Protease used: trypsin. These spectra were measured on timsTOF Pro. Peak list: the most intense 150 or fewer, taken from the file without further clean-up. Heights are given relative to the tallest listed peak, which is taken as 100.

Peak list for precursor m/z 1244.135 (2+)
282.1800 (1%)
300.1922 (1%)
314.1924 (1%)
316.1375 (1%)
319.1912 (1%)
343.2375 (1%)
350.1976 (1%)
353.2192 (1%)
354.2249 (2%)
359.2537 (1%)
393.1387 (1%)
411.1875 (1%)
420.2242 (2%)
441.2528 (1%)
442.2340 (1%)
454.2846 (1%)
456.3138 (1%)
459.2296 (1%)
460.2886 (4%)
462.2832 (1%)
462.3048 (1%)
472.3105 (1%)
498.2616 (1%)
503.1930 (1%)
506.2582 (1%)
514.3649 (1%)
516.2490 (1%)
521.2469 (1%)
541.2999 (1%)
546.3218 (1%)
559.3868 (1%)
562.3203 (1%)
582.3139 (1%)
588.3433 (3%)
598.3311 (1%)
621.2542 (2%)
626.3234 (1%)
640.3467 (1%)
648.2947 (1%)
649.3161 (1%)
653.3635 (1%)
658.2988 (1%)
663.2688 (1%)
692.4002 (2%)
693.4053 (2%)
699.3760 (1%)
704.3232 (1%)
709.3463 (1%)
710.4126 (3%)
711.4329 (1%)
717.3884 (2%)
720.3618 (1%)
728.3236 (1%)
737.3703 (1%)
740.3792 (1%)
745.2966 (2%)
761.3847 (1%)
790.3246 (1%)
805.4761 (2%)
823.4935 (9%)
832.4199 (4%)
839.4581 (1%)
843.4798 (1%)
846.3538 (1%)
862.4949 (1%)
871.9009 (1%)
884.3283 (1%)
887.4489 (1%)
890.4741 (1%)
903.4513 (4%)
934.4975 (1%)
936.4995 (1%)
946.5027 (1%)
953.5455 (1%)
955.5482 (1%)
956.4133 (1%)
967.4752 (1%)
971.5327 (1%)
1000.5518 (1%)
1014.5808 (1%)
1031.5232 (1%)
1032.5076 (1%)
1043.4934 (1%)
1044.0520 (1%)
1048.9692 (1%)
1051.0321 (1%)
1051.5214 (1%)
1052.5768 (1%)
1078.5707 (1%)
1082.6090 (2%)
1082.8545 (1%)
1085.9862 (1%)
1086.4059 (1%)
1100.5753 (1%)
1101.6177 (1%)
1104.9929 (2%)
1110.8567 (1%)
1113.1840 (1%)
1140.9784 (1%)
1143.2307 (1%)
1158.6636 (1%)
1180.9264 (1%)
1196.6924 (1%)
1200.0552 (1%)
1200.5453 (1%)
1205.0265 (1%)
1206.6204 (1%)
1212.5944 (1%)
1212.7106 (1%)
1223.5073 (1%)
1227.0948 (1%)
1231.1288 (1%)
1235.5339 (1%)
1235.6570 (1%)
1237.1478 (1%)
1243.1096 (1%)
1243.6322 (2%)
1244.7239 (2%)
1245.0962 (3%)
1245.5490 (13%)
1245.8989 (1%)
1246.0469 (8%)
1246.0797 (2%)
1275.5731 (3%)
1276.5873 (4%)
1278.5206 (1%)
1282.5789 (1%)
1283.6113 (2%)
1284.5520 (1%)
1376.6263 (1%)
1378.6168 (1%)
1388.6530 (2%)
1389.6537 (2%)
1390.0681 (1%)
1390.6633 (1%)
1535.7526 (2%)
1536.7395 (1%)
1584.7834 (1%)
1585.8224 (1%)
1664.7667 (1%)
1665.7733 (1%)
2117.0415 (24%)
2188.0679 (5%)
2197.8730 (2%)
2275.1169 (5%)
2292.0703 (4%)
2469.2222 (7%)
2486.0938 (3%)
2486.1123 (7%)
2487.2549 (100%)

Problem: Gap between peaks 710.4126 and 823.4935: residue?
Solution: The gap equals 113.0809 and corresponds to leucine or isoleucine (L/I), which has a residue mass of 113.0841.

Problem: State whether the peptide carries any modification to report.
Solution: No reportable modification.

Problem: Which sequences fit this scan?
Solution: VLSAPELLEFLEDQGEEGATLAR
Certainty: almost certain, 99%

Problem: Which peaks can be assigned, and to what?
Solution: b3-H2O = 282.1800, b3 = 300.1922, b4-H2O = 353.2192, y4 = 460.2886, internal PELLE = 582.3139, y6 = 588.3433, b7-H2O = 692.4002, y7-H2O = 699.3760, b7 = 710.4126, y7 = 717.3884, b8-H2O = 805.4761, b8 = 823.4935, y9 = 903.4513, y10 = 1031.5232, b11 = 1212.7106, y12 = 1275.5731, y12 isotope = 1276.5873, y13 = 1388.6530, y13 isotope = 1389.6537, y13 2nd isotope = 1390.6633, y14 = 1535.7526, b14 = 1584.7834, y15 = 1664.7667, y15 isotope = 1665.7733, y19 = 2117.0415, y20 = 2188.0679, y21 = 2275.1169, p = 2487.2549

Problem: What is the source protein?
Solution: 1-phosphatidylinositol 4,5-bisphosphate phosphodiesterase delta-3 (PLCD3, Q8N3E9), residues 269 to 291.

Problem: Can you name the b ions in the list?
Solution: b3, b7, b8, b11 and b14.

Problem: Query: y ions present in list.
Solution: y4, y6, y7, y9, y10, y12, y13, y14, y15, y19, y20 and y21.

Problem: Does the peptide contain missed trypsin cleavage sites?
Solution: No, none.